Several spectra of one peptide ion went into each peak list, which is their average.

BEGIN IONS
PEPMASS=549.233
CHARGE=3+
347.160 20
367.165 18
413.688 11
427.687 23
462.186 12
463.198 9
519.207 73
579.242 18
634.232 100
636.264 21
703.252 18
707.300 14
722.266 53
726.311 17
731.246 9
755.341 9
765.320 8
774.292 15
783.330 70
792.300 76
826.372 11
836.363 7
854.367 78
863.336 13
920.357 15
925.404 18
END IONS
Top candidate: GTHAPDFGAASDGDGDR
Probability: 99%
Calculated mass: 1644.6764 Da | Explained intensity: 84% | Bonds covered: 10 of 16
Fragment ions: y3 (347.160); y4 (462.186); y5 (519.207); y6 (634.232); y8 (792.300); y9 (863.336); y10 (920.357); b4 (367.165); b6 (579.242); b7 (726.311); b8 (783.330); b9 (854.367); b9++ (427.687); b10 (925.404); y7-H2O (703.252); y8-H2O (774.292); b8-H2O (765.320); b9-H2O (836.363); a8 (755.341); a9 (826.372)

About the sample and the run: Species sampled: Zea mays. Fragmentation type: CID.